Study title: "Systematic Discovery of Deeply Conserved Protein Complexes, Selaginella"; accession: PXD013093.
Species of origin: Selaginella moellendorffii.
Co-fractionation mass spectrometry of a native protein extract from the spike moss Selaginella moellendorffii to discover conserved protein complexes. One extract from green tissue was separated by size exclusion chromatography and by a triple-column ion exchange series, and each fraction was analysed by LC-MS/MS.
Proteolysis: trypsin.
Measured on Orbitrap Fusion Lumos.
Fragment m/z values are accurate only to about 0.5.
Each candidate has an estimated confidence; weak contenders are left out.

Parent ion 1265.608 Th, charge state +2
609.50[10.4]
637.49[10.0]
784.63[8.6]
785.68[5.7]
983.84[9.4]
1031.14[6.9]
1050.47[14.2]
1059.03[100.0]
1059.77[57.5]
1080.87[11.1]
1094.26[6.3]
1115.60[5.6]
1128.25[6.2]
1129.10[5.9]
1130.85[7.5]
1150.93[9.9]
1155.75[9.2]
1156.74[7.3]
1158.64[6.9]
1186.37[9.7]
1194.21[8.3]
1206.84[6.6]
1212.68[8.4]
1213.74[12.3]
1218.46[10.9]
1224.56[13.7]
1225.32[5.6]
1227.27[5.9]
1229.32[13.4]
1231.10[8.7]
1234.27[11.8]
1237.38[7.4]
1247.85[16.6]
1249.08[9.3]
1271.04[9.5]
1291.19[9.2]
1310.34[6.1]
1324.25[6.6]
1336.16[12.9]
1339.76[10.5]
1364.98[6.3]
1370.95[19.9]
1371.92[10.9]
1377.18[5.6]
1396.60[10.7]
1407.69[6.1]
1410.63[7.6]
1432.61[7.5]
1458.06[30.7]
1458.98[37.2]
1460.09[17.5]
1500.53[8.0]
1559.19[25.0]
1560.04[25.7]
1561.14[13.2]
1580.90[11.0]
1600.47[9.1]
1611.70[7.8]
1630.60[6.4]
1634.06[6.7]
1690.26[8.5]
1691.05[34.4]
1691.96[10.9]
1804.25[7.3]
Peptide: VDSIPSEIMTSTNEELFDYIAR
Confidence: high, 90%
Modifications: none
Calculated monoisotopic mass: 2529.1945 Da
Share of listed intensity explained: 19%
Bond coverage: 8 of 21
Precursor neutral mass: 2529.201 Da
Peak annotations: 637.49 [y5], 784.63 [y6], 1155.75 [y9], 1156.74 [y9+i], 1370.95 [y11], 1371.92 [y11+i], 1458.06 [y12], 1559.19 [y13], 1560.04 [y13+i], 1634.06 [b15], 1690.26 [y14]